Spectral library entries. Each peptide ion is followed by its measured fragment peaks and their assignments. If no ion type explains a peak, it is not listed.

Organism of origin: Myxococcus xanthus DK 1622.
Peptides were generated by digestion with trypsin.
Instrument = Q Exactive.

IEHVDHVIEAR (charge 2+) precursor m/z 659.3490
102.056 <4> [E immonium]
110.072 <80> [H immonium]
112.087 <4> [R-NH3 immonium]
158.093 <10> [y1-NH3+]
175.119 <41> [y1+]
209.141 <25> [int(HV-CO)]
215.140 <15> [a2+]
237.134 <25> [int(HV)]
243.134 <5> [b2+]
246.157 <63> [y2+]
267.110 <14> [int(EH)]
352.162 <19> [int(HVD)]
362.183 <11> [b3-H2O+]
375.200 <11> [y3+]
380.193 <67> [b3+]
413.241 <9> [int(VIEA)]
469.754 <5> [y8++]
479.265 <10> [b4+]
488.282 <20> [y4+]
538.286 <100> [y9++]
587.349 <17> [y5+]
593.804 <20> [y10-H2O++]
594.298 <14> [b5+]
602.811 <17> [y10++]
724.412 <46> [y6+]
731.352 <9> [b6+]
830.415 <13> [b7+]
839.437 <81> [y7+]
938.506 <49> [y8+]
943.500 <5> [b8+]
1072.538 <4> [b9+]
1075.561 <13> [y9+]
Est. probability: 99%

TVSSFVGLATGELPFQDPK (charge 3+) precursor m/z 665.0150
147.113 <8> [y1+]
159.077 <8> [int(TG)]
173.129 <99> [a2+]
183.149 <11> [int(LP-CO)]
187.072 <9> [int(GE)]
201.123 <34> [b2+]
211.144 <11> [int(LP)]
217.134 <15> [int(PF-CO)]
226.155 <7> [y2-H2O+]
244.166 <61> [y2+]
245.129 <15> [int(PF)]
288.119 <14> [int(TGE)]
304.129 <14> [int(SSF-H2O)]
322.139 <9> [int(SSF)]
359.189 <5> [y3+]
366.190 <7> [y6++]
373.186 <12> [int(PFQ)]
421.207 <5> [int(VSSF)]
487.250 <8> [y4+]
488.214 <69> [int(PFQD)]
504.241 <6> [b5-H2O+]
603.313 <5> [b6-H2O+]
634.318 <7> [y5+]
660.335 <9> [b7-H2O+]
678.347 <5> [b7+]
731.372 <100> [y6+]
773.418 <6> [b8-H2O+]
844.456 <18> [y7+]
973.497 <6> [y8+]
1030.523 <14> [y9+]
1131.569 <12> [y10+]
1184.596 <4> [y11-H2O+]
1202.605 <6> [y11+]
1372.717 <4> [y13+]
Est. probability: 99%

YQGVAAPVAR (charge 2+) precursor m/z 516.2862
72.082 <7> [V immonium]
84.045 <3> [Q-NH3 immonium]
101.072 <3> [Q immonium]
136.076 <100> [Y immonium]
169.134 <2> [int(PV-CO)]
175.119 <12> [y1+]
186.087 <3> [int(QG)]
197.128 <2> [int(PV)]
228.134 <2> [int(GVA)]
229.131 <2> [y2-NH3+]
240.134 <2> [int(AAP)]
246.157 <2> [y2+]
264.134 <3> [a2+]
275.102 <12> [b2-NH3+]
285.156 <2> [int(QGV)]
292.129 <23> [b2+]
332.124 <2> [b3-NH3+]
349.151 <15> [b3+]
425.251 <6> [y4-NH3+]
442.278 <12> [y4+]
496.290 <1> [y5-NH3+]
513.315 <10> [y5+]
584.351 <32> [y6+]
683.421 <6> [y7+]
740.441 <70> [y8+]
851.474 <7> [y9-NH3+]
868.499 <2> [y9+]
Est. probability: 99%